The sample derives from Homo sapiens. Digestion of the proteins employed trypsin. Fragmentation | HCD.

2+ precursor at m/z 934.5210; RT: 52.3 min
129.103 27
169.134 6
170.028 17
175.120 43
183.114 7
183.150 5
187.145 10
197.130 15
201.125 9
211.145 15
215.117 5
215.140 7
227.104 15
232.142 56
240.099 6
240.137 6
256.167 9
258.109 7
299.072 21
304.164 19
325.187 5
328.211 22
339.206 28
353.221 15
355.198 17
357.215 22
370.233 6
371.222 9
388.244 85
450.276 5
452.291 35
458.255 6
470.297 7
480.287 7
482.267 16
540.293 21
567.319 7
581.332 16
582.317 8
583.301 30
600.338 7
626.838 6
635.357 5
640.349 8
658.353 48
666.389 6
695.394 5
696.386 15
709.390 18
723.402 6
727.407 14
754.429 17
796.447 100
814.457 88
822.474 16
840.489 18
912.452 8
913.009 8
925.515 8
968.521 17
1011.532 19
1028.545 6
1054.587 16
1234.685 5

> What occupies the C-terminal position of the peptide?
That is arginine (R).

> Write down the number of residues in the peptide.
Length: 17 residues.

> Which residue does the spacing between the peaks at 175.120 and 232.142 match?
The gap is 57.022, which matches glycine (G), residue mass 57.021.

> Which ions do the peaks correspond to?
175.12 (y(1)), 232.14 (y(2)), 388.24 (y(3)), 814.46 (y(7)), 1028.55 (y(9)), 635.36 (y(11)^2), 256.17 (b(3)), 357.22 (b(4)), 470.30 (b(5)), 727.41 (b(7)), 840.49 (b(8)), 1054.59 (b(10)), 215.12 (y(2)-NH3), 370.23 (y(3)-H2O), 371.22 (y(3)-NH3), 582.32 (y(5)-H2O), 583.30 (y(5)-NH3), 695.39 (y(6)-H2O), 696.39 (y(6)-NH3), 796.45 (y(7)-H2O), 912.45 (y(8)-NH3), 1011.53 (y(9)-NH3), 626.84 (y(11)-NH3^2), 339.21 (b(4)-H2O), 452.29 (b(5)-H2O), 581.33 (b(6)-H2O), 709.39 (b(7)-H2O), 822.47 (b(8)-H2O), 129.10 (a(2)), 925.52 (precursor-H2O^2), 183.11 (internal VT-H2O), 183.15 (internal LP-CO), 187.15 (internal TI-CO), 197.13 (internal TI-H2O), 201.13 (internal VT), 211.15 (internal LP), 215.14 (internal TI), 240.10 (internal EQ-H2O), 258.11 (internal EQ)

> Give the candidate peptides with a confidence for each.
GVVTIEQIVDTLPDRGR
Probability correct: 99%
Runners-up: none close

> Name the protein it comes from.
Polyunsaturated fatty acid 5-lipoxygenase (ALOX5, P09917), residues 581 to 597.

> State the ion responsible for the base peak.
m/z 796.447 corresponds to y(7)-H2O, i.e. the last 7 residues (TLPDRGR), charge 1+ after loss of water.